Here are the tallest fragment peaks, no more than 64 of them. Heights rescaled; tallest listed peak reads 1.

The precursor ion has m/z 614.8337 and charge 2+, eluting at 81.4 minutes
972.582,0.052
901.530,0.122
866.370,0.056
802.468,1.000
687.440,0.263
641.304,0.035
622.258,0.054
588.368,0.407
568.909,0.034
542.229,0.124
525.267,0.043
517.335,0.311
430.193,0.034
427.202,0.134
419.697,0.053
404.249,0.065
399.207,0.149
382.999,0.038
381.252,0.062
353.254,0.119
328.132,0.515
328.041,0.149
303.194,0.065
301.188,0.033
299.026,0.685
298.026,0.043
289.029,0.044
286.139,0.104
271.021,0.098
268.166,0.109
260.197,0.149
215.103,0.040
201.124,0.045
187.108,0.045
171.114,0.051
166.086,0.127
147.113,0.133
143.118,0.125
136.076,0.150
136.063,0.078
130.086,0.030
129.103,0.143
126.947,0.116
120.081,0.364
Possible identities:
- C[Pyro-carbamidomethyl]LAVDVAGSLLK 75%
Precursor neutral mass: 1227.653 Da
Explained peaks:
129.10	y1-H2O
130.09	y1-NH3
143.12	internal AV-CO
147.11	y1
171.11	internal AV
187.11	internal VD-CO
201.12	internal SL
215.10	internal VD
260.20	y2
286.14	internal AVD
328.13	b3
399.21	a4
427.20	b4
517.34	y5
542.23	b5
588.37	y6
641.30	b6
687.44	y7
802.47	y8
901.53	y9
972.58	y10

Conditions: For digestion, trypsin was used. Peptide fragmentation: HCD.